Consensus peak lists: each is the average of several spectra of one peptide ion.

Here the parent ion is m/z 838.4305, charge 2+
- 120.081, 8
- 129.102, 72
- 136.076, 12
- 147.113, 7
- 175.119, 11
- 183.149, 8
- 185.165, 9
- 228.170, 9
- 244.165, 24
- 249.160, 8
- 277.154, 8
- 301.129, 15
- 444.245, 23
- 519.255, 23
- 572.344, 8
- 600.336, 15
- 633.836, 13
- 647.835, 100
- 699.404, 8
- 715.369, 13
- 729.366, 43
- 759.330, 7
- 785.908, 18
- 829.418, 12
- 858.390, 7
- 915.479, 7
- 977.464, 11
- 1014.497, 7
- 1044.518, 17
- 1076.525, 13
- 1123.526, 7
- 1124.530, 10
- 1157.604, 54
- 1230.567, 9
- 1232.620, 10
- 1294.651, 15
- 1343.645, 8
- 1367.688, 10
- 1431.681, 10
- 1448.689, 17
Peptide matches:
1. KVTDGVVTDEIHYLS (99%)
Mods: none
Molecular formula: C74H118N18O26
Theoretical neutral mass: 1674.8465 Da
Explained intensity: 63%
From protein: DNA-directed RNA polymerase subunit beta (rpoB, P0A8V2)
Species: Escherichia coli
Residues whose order the peaks leave open: K1-V2, T3-D4, G5-V6, T8-D9
Assigned peaks: 136.076 (imm. Y) | 228.170 (b2) | 249.160 (int. YL-CO) | 277.154 (int. YL) | 301.129 (int. HY) | 444.245 (b4) | 519.255 (y4) | 572.344 (a6) | 600.336 (b6) | 647.835 (b12²⁺) | 699.404 (b7) | 729.366 (b13²⁺) | 785.908 (b14²⁺) | 829.418 (precursor-H2O²⁺) | 915.479 (b9) | 977.464 (y8) | 1044.518 (b10) | 1076.525 (y9) | 1157.604 (b11) | 1232.620 (y11) | 1448.689 (y13)

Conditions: The sample derives from Escherichia coli. MS/MS fragmentation: HCD.